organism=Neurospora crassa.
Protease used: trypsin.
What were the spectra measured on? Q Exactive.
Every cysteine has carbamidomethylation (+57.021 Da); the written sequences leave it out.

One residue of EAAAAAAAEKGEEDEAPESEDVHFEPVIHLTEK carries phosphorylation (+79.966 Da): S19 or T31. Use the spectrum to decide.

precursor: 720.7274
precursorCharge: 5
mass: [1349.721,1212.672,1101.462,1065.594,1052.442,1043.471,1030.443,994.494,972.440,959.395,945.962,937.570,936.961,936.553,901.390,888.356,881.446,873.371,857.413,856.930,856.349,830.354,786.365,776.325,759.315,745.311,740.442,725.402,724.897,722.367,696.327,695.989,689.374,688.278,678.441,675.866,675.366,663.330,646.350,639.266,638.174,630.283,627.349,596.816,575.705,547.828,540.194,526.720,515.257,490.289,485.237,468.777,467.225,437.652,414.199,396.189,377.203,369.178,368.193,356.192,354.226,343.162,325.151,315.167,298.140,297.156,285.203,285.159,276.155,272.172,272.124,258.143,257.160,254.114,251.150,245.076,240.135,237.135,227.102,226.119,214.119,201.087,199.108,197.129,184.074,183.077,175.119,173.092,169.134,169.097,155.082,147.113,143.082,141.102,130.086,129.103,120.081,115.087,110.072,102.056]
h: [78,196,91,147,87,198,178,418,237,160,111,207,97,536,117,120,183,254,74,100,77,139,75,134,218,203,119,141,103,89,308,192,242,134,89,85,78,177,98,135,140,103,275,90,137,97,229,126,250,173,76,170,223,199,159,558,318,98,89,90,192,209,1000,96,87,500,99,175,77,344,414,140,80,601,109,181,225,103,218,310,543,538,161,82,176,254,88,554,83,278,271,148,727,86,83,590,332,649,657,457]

Localized to S19: EAAAAAAAEKGEEDEAPES[Phospho]EDVHFEPVIHLTEK. Judged by y3 at 377.203, y5 at 627.349 and y8 at 936.553, the fit is to S19 and not to T31.

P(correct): 0.99
Peak assignments:
ion	m/z
a1	102.056
Imm-H	110.072
AA-CO internal	115.087
Imm-F	120.081
y1-H2O	129.103
y1-NH3	130.086
AP-CO internal	141.102
AA internal	143.082
y1	147.113
AP internal	169.097
PV-CO internal	169.134
a2	173.092
b2-H2O	183.077
PV internal	197.129
PE-CO internal	199.108
b2	201.087
AAA internal	214.119
PE internal	227.102
y4-NH3 2+	237.135
ED internal	245.076
IH internal	251.150
b3-H2O	254.114
y2-H2O	258.143
b3	272.124
y2	276.155
EAP internal	298.140
a4	315.167
b4-H2O	325.151
b4	343.162
y3	377.203
b5-H2O	396.189
b5	414.199
b6-H2O	467.225
y8 2+	468.777
b6	485.237
y4	490.289
y5	627.349
PES[Phospho]ED internal	638.174
y11 2+	675.366
y11 2+ isotope	675.866
y17 3+	695.989
y17 3+ isotope	696.327
y12 2+	724.897
y12 2+ isotope	725.402
y15-H3PO4 2+	881.446
y8	936.553
y16-H3PO4 2+	945.962
y17-H3PO4 2+	994.494
y17 2+	1043.471
y9	1065.594
y10	1212.672
y11	1349.721